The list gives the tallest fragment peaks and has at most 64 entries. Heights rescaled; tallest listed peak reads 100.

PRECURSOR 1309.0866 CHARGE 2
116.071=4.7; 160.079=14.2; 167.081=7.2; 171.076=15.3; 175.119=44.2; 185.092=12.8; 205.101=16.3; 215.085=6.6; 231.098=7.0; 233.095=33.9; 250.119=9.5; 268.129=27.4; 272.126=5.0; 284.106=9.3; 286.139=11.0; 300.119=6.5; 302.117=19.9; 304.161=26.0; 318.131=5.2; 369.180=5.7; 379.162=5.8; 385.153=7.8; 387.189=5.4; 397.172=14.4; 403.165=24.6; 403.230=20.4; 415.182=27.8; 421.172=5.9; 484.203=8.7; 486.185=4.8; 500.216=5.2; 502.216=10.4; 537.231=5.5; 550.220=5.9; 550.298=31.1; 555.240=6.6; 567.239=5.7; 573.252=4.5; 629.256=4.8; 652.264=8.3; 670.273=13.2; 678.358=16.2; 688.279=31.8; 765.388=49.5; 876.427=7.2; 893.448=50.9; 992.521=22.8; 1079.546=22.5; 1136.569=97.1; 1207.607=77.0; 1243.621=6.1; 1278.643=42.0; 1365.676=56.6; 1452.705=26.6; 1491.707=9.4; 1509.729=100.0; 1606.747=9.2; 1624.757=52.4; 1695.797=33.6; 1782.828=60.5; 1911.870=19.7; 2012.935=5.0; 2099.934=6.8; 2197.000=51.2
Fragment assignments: int. PS-H2O 167.081, y1 175.119, int. PS 185.092, a2 205.101, b2-H2O 215.085, int. TE 231.098, b2 233.095, int. STP-H2O 268.129, int. STP 286.139, int. STE-H2O 300.119, b3-H2O 302.117, y2 304.161, int. STE 318.131, int. TSTP 387.189, b4-H2O 403.165, y3 403.230, int. PSTE 415.182, b4 421.172, b5-H2O 500.216, int. PSTES 502.216, y4 550.298, int. PSTESA 573.252, y5 678.358, y6 765.388, y7-NH3 876.427, y7 893.448, y8 992.521, y9 1079.546, y10 1136.569, y11 1207.607, y12 1278.643, y13 1365.676, y14 1452.705, y15-H2O 1491.707, y15 1509.729, y16-H2O 1606.747, y16 1624.757, y17 1695.797, y18 1782.828, y19 1911.870, y21 2099.934, y22 2197.000
Sequences that fit:
#1 MTSTPSTESAN(deam)GSSAAGSVQSQFVER (prob. 99%)
Mods: deamidation on N11 | Mass error: -0.9 ppm | Explained intensity: 86% | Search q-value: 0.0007 | Residues the ladder does not order: M1-T2, S3-T4, S6-T7

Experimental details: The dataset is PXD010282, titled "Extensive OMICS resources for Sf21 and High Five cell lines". Species listed for the study: Spodoptera frugiperda and Trichoplusia ni. Sample conditions: strain: Sf21; material: cells; extract: tryptic peptides, high pH reversed-phase prefractionated; method: MaxQuant Andromeda peak list, HCD FTMS. Proteins were digested with trypsin. These are deconvoluted peaks, so an ion of higher charge, the precursor included, can appear at its 1+ m/z.